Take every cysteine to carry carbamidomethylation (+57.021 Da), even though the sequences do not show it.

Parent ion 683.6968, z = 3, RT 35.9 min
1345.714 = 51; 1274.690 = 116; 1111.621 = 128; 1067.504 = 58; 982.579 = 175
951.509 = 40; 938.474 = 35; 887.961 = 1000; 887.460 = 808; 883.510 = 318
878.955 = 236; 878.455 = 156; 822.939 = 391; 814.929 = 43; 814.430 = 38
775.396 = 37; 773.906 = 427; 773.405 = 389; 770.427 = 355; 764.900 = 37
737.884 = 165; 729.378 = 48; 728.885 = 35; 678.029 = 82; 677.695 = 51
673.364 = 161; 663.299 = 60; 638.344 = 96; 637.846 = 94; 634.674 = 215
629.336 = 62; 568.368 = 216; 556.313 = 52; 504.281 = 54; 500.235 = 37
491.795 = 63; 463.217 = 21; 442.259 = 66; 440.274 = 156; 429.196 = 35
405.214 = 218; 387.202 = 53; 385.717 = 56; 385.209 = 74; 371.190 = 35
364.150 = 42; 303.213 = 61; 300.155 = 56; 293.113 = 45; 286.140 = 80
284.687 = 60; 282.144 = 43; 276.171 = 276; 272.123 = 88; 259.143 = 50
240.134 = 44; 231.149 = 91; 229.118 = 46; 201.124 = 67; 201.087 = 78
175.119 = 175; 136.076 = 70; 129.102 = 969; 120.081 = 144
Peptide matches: {"FKEVAEAYEVLSDKHKR": "high"}
Mods: none
Chemical formula: C92H145N25O28
Mass error: -0.3 ppm
From protein: DnaJ homolog subfamily B member 2 (DNAJB2, P25686)
Residues: 46-62
Protein's organism: Homo sapiens
Stretches of unproven order: S12-D13
Annotation:
120.081	imm. F
136.076	imm. Y
175.119	y1
201.087	internal-AE
201.124	internal-LS
229.118	internal-EV
259.143	b2-NH3
272.123	internal-AEA
276.171	b2
282.144	internal-EVA-H2O
284.687	y4++
293.113	internal-YE
300.155	internal-EVA
303.213	y2
364.150	internal-EAY
371.190	internal-VAEA
385.717	y6++
387.202	b3-H2O
405.214	b3
429.196	internal-EVAE
440.274	y3
442.259	y7++
463.217	internal-AYEV
491.795	y8++
504.281	b4
556.313	y9++
568.368	y4
629.336	y10-NH3++
634.674	y16+++
637.846	y10++
638.344	y10++ isotope
673.364	y11++
677.695	p-H2O+++
678.029	p-H2O+++ isotope
728.885	y12-H2O++
729.378	y12-NH3++
737.884	y12++
770.427	y6
773.405	y13++
773.906	y13++ isotope
775.396	b7
814.430	y14-NH3++
814.929	y14-NH3++ isotope
822.939	y14++
878.455	y15-H2O++
878.955	y15-NH3++
883.510	y7
887.460	y15++
887.961	y15++ isotope
951.509	y16++
982.579	y8
1067.504	b9
1111.621	y9
1274.690	y10
1345.714	y11

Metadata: Biological source: Homo sapiens. Digestion: trypsin. The experiment used HCD for fragmentation.